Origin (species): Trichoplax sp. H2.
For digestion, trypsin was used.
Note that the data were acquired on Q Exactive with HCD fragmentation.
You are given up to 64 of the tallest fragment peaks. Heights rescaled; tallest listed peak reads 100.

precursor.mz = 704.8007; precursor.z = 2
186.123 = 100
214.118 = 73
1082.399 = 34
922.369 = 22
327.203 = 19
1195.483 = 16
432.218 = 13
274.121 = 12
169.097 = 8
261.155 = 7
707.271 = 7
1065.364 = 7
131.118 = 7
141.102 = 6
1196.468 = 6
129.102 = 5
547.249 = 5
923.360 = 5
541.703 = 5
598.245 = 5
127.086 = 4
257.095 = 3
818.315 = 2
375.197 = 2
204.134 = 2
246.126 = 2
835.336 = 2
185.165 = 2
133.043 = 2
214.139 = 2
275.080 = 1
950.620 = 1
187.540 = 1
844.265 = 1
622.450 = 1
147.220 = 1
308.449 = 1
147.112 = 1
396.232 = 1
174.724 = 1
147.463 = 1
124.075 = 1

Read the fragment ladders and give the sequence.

Precursor: m/z 704.8007; charge: 2+; neutral mass: 1407.587 Da.

y ladder (C-terminus first), start = water + proton (19.018):
y1 147.112: +128.094 = K
y2 204.134: +57.022 = G
y3 261.155: +57.021 = G
y4 375.197: +114.042 = N
y5 432.218: +57.021 = G
y6 547.249: +115.031 = D
y7 707.271: +160.022 = C(+57.02)
y8 835.336: +128.065 = Q
y9 922.369: +87.033 = S
y10 1082.399: +160.030 = C(+57.02)
y11 1195.483: +113.084 = L/I
Difference between MH+ and the last y ion: 213.11 = possibly G + R, or N + V

Beginning at a proton (1.007), read the b ions from the N-terminus:
b2 214.118: +213.111 = possibly G + R, or N + V
b3 327.203: +113.085 = L/I

Partial sequence: [213.111 Da]LC[Carbamidomethyl]SQC[Carbamidomethyl]DGNGGK. I and L are not distinguished.

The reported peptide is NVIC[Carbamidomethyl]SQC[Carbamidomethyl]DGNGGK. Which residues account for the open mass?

- NV: calculated 213.111, observed 213.111
Calculated mass 1407.587 Da; observed 1407.587 Da.

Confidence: near certain
Ion assignments:
- y1-H2O, 129.102
- C(cam) immonium, 133.043
- y1, 147.112
- a2, 186.123
- y2, 204.134
- b2, 214.118
- int. IC[Carbamidomethyl]-CO, 246.126
- y3, 261.155
- int. IC[Carbamidomethyl], 274.121
- b3, 327.203
- y4, 375.197
- y5, 432.218
- y10++, 541.703
- y6, 547.249
- y11++, 598.245
- y7, 707.271
- y8-NH3, 818.315
- y8, 835.336
- y9, 922.369
- y10-NH3, 1065.364
- y10, 1082.399
- y11, 1195.483